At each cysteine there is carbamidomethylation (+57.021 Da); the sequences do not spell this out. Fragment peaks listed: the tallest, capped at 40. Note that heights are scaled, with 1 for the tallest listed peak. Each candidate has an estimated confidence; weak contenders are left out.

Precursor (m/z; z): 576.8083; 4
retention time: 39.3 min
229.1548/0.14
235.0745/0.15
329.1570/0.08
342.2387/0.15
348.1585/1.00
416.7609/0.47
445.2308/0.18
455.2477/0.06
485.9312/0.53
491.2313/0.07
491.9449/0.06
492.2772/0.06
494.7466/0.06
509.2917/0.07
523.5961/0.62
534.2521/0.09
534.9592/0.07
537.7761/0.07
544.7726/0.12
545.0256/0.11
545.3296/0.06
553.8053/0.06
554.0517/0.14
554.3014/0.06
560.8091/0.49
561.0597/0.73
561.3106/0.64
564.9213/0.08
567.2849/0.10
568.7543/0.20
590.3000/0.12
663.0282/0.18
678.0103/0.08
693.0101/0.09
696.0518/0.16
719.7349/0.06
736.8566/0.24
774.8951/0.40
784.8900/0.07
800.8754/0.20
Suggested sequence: M(+15.99)AVVREEADKTPELRQRLF
Match probability: 90%
Calculated mass: 2303.2056 Da
Intensity explained: 39%
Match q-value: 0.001
Observed mass: 2303.204 Da
Labelled peaks: y6++ at 416.7609, y12+++ at 491.9449, y12+++ 13C at 492.2772, y13+++ at 534.9592, precursor-CH4SO++++ at 560.8091, precursor-CH4SO++++ 13C at 561.0597, precursor-CH4SO++++ 13C2 at 561.3106, y16+++ at 663.0282, y17+++ at 696.0518, y18+++ at 719.7349, b13++ at 736.8566, b14-NH3++ at 784.8900

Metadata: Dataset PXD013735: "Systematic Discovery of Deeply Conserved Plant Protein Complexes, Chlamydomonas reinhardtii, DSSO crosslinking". The sample was obtained from Chlamydomonas reinhardtii. Sample details: run type: fraction series; strain: UTEX 90; material: whole-cell native extract; treatment: DSSO crosslinking (0.5 mM, 1 hour); extract: size exclusion chromatography fraction of native extract; fraction: SEC fraction 16. The enzyme used for digestion was chymotrypsin. Which instrument and fragmentation? Orbitrap Fusion Lumos and CID.